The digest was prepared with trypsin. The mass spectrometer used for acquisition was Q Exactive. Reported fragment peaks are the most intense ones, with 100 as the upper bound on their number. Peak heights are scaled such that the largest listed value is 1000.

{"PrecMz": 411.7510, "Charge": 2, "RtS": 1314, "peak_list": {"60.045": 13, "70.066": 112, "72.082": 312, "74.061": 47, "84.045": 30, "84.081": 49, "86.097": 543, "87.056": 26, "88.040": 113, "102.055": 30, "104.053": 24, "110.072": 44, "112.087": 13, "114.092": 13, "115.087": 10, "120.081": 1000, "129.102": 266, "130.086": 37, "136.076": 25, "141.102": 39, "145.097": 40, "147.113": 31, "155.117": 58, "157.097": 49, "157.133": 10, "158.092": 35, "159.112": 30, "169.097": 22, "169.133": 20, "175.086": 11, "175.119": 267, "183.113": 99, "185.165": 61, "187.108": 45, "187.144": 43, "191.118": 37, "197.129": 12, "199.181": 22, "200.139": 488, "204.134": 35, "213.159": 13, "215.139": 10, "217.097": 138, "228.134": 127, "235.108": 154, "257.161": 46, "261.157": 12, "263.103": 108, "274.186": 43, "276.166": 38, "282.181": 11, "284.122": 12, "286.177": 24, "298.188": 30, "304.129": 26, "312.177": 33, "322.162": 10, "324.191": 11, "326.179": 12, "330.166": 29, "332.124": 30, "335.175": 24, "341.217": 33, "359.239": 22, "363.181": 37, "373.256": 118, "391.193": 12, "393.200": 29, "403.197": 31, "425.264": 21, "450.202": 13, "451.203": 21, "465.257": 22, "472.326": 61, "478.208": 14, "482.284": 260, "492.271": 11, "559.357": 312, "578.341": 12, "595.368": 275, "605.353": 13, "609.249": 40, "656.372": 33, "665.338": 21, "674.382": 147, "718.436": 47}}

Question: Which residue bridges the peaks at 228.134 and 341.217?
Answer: Subtraction gives 113.083, which matches the residue mass of leucine or isoleucine (L/I) (113.084).

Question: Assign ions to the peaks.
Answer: 175.119 y1, 312.177 y2, 425.264 y3, 482.284 y4, 595.368 y5, 298.188 y5^2, 228.134 b2, 341.217 b3, 158.092 y1-NH3, 465.257 y4-NH3, 578.341 y5-NH3, 324.191 b3-NH3, 87.056 a1, 200.139 a2, 86.097 imm. L/I, 110.072 imm. H, 112.087 imm. R-NH3

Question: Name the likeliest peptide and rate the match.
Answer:
  NLLGLHR (very likely)
Probable co-eluting peptide: FDSVVVR, charge 2, m/z 411.23; its peaks: 263.103 b2, 274.186 y2, 373.256 y3, 472.326 y4, 559.357 y5, 674.382 y6